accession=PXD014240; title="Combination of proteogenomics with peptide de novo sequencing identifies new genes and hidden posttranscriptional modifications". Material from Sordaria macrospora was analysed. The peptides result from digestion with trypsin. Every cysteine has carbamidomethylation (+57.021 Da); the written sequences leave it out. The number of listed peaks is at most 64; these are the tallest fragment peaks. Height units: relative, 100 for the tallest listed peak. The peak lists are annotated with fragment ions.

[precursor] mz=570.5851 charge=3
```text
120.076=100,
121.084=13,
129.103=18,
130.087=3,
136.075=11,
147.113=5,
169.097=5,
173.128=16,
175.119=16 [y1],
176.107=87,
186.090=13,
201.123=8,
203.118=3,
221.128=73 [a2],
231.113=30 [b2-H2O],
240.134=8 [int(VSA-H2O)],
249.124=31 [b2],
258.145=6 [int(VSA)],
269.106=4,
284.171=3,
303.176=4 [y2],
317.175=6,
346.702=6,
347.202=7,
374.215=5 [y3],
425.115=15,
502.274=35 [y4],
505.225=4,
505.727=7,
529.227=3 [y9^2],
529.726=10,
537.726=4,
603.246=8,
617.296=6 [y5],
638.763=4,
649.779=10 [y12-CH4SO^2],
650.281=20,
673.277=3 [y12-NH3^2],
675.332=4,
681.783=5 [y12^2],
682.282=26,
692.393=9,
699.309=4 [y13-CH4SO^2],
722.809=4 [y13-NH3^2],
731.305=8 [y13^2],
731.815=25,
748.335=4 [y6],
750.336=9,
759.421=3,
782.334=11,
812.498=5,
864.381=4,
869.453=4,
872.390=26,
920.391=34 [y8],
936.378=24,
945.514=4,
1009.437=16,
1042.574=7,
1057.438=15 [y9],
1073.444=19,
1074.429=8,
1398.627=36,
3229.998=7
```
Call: FTVSAM[+15.9949]HGDMDQAQR
Conf.: 0.98
Mods: oxidation on M6; Calculated mass: 1708.7297 Da; Explained intensity: 33%; Cleavages seen: 10 of 14; Protein: ATP-dependent RNA helicase eIF4A (SMACR_00367, A0A8S8ZRD4); Position in protein: 288-302; Organism: Sordaria macrospora; Order taken from the database: F1-T2, S4-M6, G8-D9